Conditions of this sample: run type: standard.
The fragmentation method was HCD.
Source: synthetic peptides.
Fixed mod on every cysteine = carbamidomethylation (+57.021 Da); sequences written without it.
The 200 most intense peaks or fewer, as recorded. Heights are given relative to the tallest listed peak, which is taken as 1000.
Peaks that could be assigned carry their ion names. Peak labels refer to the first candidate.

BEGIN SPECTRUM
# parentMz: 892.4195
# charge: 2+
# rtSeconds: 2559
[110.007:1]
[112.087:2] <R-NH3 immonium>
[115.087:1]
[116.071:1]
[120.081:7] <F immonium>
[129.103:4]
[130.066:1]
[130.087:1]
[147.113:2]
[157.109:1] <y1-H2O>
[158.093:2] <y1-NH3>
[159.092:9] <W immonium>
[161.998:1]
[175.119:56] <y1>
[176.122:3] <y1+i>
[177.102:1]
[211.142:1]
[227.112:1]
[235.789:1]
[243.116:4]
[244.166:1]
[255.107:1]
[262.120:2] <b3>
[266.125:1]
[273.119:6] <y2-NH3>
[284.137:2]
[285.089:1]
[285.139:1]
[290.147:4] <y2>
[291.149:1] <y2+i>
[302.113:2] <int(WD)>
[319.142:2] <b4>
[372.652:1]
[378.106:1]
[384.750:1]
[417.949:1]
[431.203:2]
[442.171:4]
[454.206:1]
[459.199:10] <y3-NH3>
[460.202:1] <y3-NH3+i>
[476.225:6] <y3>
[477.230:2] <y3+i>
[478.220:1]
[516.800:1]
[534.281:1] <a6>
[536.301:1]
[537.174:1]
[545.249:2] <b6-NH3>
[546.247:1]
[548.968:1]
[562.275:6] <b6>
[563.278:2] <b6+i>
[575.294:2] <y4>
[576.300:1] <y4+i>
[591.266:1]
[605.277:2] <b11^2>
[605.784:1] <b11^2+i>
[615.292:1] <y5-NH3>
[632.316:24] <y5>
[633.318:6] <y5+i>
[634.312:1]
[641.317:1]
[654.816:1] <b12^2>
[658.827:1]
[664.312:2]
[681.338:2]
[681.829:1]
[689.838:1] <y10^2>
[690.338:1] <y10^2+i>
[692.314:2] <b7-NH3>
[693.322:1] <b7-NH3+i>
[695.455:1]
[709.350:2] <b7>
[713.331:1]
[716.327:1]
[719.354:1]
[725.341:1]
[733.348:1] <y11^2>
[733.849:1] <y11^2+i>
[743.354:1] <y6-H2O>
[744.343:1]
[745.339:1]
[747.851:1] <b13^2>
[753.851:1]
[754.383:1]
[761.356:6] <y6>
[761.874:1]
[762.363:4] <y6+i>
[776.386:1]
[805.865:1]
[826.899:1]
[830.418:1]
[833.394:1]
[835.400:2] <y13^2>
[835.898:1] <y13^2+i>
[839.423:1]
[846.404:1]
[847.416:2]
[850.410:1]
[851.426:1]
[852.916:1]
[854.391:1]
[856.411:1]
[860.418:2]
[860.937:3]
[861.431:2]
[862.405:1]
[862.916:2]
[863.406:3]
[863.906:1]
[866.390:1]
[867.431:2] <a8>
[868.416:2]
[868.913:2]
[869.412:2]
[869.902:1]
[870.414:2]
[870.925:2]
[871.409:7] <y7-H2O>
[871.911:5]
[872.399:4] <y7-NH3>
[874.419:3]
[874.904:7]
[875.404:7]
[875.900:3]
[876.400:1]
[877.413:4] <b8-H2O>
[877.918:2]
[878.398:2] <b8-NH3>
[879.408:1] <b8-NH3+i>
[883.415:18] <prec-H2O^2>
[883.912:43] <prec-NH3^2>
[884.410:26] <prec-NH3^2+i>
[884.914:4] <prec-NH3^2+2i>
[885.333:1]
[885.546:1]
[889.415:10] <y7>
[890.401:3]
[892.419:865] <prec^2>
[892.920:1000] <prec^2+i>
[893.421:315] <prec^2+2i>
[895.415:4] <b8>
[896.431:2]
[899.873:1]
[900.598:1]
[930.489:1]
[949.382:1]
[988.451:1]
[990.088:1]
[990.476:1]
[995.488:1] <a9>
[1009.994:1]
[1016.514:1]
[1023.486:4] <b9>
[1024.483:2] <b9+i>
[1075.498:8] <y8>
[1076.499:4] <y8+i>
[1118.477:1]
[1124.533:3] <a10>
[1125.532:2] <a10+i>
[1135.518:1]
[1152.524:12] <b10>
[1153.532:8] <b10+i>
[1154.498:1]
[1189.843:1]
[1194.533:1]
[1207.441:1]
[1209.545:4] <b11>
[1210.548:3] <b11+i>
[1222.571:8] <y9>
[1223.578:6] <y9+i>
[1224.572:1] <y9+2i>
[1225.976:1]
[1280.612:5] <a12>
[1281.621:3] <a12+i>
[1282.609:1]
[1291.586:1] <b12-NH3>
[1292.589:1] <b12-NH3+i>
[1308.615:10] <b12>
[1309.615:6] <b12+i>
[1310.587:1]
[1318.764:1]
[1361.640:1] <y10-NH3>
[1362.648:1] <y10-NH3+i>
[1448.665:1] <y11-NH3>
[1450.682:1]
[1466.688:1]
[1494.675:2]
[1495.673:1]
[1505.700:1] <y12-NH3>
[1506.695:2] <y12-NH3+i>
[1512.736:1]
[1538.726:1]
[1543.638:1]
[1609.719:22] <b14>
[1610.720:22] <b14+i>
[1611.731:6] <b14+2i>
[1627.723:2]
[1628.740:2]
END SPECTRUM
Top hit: GGFGSRFWQEGVWDR (confident)
Modifications: none
Theoretical neutral mass: 1782.8227 Da
Intensity explained: 94%
Cleavages seen: 13 of 14
Order not fixed by the main ion series: none